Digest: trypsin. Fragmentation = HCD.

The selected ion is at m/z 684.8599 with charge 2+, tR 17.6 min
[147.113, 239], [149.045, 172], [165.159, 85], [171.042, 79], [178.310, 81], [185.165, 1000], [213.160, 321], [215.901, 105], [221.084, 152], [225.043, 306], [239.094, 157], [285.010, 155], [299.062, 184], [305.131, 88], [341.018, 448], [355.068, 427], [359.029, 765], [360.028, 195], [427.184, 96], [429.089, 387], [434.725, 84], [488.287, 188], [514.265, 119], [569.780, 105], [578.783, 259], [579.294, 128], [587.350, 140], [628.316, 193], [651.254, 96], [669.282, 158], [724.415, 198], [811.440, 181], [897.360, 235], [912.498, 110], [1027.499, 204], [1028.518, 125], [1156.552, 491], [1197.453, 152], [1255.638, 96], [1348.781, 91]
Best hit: IVEDTSHVNNIK
Conf.: secure
Other candidates: -
PTMs: none
Formula: C58H97N17O21
Theoretical neutral mass: 1367.7045 Da
Error: +0.6 ppm
Explained intensity: 44%
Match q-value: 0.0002
Measured neutral mass: 1367.705 Da
Identified fragments: 147.113 y_1 | 185.165 a_2 | 213.160 b_2 | 488.287 y_4 | 514.265 y_9^2 | 569.780 y_10-18^2 | 578.783 y_10^2 | 587.350 y_5 | 628.316 y_11^2 | 724.415 y_6 | 811.440 y_7 | 912.498 y_8 | 1027.499 y_9 | 1156.552 y_10 | 1255.638 y_11